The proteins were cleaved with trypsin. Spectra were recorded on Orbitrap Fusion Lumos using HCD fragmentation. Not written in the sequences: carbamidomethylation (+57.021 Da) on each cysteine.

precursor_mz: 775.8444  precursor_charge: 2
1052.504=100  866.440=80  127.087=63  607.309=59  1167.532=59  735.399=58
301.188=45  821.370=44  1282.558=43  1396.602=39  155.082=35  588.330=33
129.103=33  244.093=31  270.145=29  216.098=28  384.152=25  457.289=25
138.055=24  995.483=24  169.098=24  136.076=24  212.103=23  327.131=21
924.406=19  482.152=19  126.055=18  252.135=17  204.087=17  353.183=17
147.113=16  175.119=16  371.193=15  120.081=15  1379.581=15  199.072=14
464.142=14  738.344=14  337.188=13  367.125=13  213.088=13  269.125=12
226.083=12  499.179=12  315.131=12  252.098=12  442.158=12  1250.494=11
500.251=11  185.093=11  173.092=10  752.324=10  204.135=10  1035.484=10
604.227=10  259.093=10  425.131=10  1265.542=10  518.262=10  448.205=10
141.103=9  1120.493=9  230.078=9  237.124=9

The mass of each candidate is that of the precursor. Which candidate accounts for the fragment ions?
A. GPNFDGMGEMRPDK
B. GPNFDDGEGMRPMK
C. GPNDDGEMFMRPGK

Candidate C. For the b and y ions, the match counts are 5 for A, 5 for B and 17 for C.

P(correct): 99%
Fragment assignments: 120.081 [imm F], 127.087 [a2], 129.103 [y1-H2O], 147.113 [y1], 155.082 [b2], 204.135 [y2], 212.103 [int PN], 230.078 [int ND], 252.098 [b3-NH3], 269.125 [b3], 301.188 [y3], 327.131 [int PND], 367.125 [b4-NH3], 384.152 [b4], 442.158 [int PNDD], 457.289 [y4], 482.152 [b5-NH3], 499.179 [b5], 588.330 [y5], 735.399 [y6], 866.440 [y7], 995.483 [y8], 1035.484 [y9-NH3], 1052.504 [y9], 1167.532 [y10], 1250.494 [b11], 1265.542 [y11-NH3], 1282.558 [y11], 1379.581 [y12-NH3], 1396.602 [y12]